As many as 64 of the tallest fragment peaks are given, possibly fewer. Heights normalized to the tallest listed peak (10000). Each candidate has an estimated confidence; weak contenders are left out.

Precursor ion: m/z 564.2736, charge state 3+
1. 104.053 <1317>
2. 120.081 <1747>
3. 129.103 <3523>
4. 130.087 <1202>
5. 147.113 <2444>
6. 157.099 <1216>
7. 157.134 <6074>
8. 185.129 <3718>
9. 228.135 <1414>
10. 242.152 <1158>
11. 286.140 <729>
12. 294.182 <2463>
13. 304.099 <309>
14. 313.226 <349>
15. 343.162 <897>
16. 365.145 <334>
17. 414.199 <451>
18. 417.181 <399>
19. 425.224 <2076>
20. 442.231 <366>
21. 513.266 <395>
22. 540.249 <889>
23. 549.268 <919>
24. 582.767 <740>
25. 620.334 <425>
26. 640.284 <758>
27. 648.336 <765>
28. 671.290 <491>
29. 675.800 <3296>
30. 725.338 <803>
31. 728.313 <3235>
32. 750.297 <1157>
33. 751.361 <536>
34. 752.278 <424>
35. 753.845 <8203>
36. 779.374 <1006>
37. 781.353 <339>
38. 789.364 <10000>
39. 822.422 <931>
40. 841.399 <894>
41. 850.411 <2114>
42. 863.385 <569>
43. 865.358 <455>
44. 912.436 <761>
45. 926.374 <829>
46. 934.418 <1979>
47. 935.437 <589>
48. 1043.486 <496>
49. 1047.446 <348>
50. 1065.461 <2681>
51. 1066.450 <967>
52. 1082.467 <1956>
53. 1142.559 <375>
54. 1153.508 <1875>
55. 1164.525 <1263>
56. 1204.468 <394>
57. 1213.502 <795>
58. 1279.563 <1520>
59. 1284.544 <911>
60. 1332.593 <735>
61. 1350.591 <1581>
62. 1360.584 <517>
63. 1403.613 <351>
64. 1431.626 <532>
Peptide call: IAGVADVMALGMDMFK and a sodium ion in place of a proton (+21.982 Da), position not fixed by the fragments
Chance of being right: 0.90
Lower-ranked matches: none in contention
From protein: inorganic diphosphatase (ppaC, Q72BJ9)
Residues: 169-184
Species: Nitratidesulfovibrio vulgaris
Measured neutral mass: 1689.799 Da
Labelled peaks: imm. M = 104.053, imm. F = 120.081, y1-18 = 129.103, y1-17 = 130.087, y1 = 147.113, int(GV) = 157.099, a2 = 157.134, b2 = 185.129, int(AGV) = 228.135, b3 = 242.152, y2 = 294.182, int(GMD) = 304.099, int(GVAD[Cation:Na]) = 365.145, int(LGMD) = 417.181, y3 = 425.224, y4 = 540.249, b6 = 549.268, y11^2+ = 640.284, b7 = 648.336, y5 = 671.290, y12^2+ = 675.800, y13^2+ = 725.338, y6 = 728.313, y14^2+ = 753.845, b8 = 779.374, y15^2+ = 789.364, a9 = 822.422, y7 = 841.399, b9 = 850.411, y8 = 912.436, y9 = 1043.486, y10 = 1142.559, y11 = 1279.563, y12-18 = 1332.593, y12 = 1350.591

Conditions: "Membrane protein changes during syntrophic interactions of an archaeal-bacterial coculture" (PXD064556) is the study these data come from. The study covers Nitratidesulfovibrio vulgaris str. Hildenborough and Methanococcus maripaludis S2. Conditions of this sample: material: whole cells; medium: CCMA medium, anaerobic, 37 °C; time: stationary phase. For digestion, trypsin was used. The measurements used Orbitrap Exploris 480 as the mass spectrometer and HCD for fragmentation.